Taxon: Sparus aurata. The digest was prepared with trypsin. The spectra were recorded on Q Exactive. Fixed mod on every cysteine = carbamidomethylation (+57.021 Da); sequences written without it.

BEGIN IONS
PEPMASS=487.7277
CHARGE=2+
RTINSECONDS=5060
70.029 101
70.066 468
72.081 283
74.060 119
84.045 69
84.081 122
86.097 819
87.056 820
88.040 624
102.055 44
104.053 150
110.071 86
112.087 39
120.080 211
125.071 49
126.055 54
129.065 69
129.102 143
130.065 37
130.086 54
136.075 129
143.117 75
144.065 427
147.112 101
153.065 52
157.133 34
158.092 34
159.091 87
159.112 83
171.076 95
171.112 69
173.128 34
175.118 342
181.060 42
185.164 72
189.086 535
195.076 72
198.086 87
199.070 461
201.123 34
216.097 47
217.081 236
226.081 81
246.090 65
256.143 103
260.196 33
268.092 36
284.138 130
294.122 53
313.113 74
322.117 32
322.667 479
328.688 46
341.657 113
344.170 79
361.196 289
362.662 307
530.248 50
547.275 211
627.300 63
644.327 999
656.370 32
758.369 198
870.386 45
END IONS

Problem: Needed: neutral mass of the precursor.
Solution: Neutral mass: 973.441 Da; formula: (m/z − 1.00728) × 2.

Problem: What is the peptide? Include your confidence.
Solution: DTNPWWR (confident, 99%)

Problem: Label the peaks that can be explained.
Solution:
imm P: 70.066
imm T: 74.060
imm N: 87.056
a1: 88.040
imm R-NH3: 112.087
y1-NH3: 158.092
imm W: 159.091
y1: 175.118
a2: 189.086
TN-H2O internal: 198.086
b2-H2O: 199.070
TN internal: 216.097
b2: 217.081
PW-CO internal: 256.143
PW internal: 284.138
b3-H2O: 313.113
y4 2+: 322.667
y2-NH3: 344.170
y2: 361.196
y3-NH3: 530.248
y3: 547.275
y4-NH3: 627.300
y4: 644.327
y5: 758.369